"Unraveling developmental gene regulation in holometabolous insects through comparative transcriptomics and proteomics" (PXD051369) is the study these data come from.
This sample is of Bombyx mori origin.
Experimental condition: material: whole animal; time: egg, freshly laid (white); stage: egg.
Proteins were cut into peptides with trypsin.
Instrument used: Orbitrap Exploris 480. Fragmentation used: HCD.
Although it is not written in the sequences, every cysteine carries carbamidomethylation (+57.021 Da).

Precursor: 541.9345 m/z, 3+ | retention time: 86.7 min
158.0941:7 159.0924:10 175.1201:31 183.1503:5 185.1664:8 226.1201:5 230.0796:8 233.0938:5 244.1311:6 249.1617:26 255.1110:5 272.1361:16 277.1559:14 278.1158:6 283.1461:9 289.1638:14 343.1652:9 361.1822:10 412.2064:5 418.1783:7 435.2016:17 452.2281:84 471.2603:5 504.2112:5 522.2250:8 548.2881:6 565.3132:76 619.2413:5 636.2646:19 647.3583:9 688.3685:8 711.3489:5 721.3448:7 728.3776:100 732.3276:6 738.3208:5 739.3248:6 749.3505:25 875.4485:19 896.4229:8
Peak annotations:
y1-NH3	158.09
y1	175.12
int. DN	230.08
int. DK	244.13
int. YI-CO	249.16
y2-NH3	272.14
int. YI	277.16
int. YN	278.12
y2	289.16
int. DNL	343.17
y3-NH3	435.20
y3	452.23
int. KDNL	471.26
b4-H2O	504.21
b4	522.23
y4-NH3	548.29
y4	565.31
b5-NH3	619.24
b5	636.26
y5-NH3	711.35
y5	728.38
b6-NH3	732.33
b6	749.35
y6	875.45
b7	896.42
Peptide: YDKDNLFYIYNR (0.99)
Modified residues: none | Molecular formula: C76H106N18O22 | Matched intensity: 84% | Cleavages seen: 8 of 11